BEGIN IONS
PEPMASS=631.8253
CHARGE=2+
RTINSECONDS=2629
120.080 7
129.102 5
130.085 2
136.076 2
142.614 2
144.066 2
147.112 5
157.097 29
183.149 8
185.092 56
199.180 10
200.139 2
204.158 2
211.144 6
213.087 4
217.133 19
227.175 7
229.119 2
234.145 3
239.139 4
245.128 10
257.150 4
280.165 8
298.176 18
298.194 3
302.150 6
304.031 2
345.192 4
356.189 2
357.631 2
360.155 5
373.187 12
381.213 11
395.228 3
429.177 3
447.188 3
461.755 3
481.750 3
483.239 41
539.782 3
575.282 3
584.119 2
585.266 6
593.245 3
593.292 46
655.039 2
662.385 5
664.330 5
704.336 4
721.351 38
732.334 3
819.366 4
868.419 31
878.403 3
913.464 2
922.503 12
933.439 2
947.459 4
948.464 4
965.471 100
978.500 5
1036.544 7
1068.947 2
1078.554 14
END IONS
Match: SPLPFGAPDFSK [99%]
Modifications: none; Elemental formula: C60H87N13O17; Monoisotopic mass: 1261.6343 Da; Precursor error: +1.4 ppm; Share of listed intensity explained: 82%; Cleavages seen: 9 of 11; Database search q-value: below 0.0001; Measured neutral mass: 1261.636 Da; Order taken from the database: S1-P2, P8-D9
Fragment ions: {"Imm-F": 120.080, "y_1-H2O": 129.102, "y_1-NH3": 130.085, "y_1": 147.112, "a_2": 157.097, "int. PL-CO": 183.149, "b_2": 185.092, "int. PL": 211.144, "int. PD": 213.087, "int. PF-CO": 217.133, "y_2": 234.145, "int. PF": 245.128, "b_3-H2O": 280.165, "b_3": 298.176, "int. PFG": 302.150, "int. PDF": 360.155, "int. PFGA": 373.187, "y_3": 381.213, "b_4": 395.228, "int. PDFS": 447.188, "y_9²⁺": 483.239, "y_10²⁺": 539.782, "y_5-H2O": 575.282, "int. PFGAPD": 585.266, "y_5": 593.292, "y_6": 664.330, "y_7": 721.351, "y_8": 868.419, "y_9-H2O": 947.459, "y_9-H2O isotope": 948.464, "y_9": 965.471, "y_10": 1078.554}

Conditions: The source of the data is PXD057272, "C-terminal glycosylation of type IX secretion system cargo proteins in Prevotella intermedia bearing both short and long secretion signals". The sample was obtained from Prevotella intermedia ATCC 25611 = DSM 20706. The sample: strain: ATCC 25611; medium: brain-heart infusion and tryptic soy broth with hemin, vitamin K and cysteine; time: 24 h growth. Peptides were produced with trypsin as the protease. Run on Orbitrap Fusion Lumos.